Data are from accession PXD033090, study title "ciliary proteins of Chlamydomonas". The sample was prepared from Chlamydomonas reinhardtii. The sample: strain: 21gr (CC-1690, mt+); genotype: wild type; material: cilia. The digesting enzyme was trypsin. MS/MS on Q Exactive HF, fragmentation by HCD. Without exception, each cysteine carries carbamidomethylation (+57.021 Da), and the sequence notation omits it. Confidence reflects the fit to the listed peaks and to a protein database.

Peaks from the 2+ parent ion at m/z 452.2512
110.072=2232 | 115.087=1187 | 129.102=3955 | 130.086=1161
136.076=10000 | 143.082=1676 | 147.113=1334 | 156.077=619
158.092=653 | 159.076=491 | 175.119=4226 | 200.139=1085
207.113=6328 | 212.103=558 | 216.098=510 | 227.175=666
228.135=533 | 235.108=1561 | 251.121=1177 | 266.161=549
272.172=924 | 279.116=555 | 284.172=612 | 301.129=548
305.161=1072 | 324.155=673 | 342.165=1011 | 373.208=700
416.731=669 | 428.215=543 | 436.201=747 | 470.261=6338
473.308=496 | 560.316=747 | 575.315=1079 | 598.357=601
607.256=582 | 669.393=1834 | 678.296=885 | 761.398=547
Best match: AYAKPPEK - 0.99
Modified residues: none; Chemical formula: C42H66N10O12; Calculated monoisotopic mass: 902.4862 Da; Mass error: +1.9 ppm; Protein: Dynein-1-beta heavy chain, flagellar inner arm I1 complex (DHC10, Q9MBF8); Species: Chlamydomonas reinhardtii; Residues the ladder does not order: P6-E7
Identified fragments: 129.10 -> y1-18, 130.09 -> y1-17, 136.08 -> imm. Y, 147.11 -> y1, 200.14 -> internal AK, 207.11 -> a2, 235.11 -> b2, 324.16 -> internal PPE, 373.21 -> y3, 416.73 -> y7(2+), 470.26 -> y4, 598.36 -> y5, 669.39 -> y6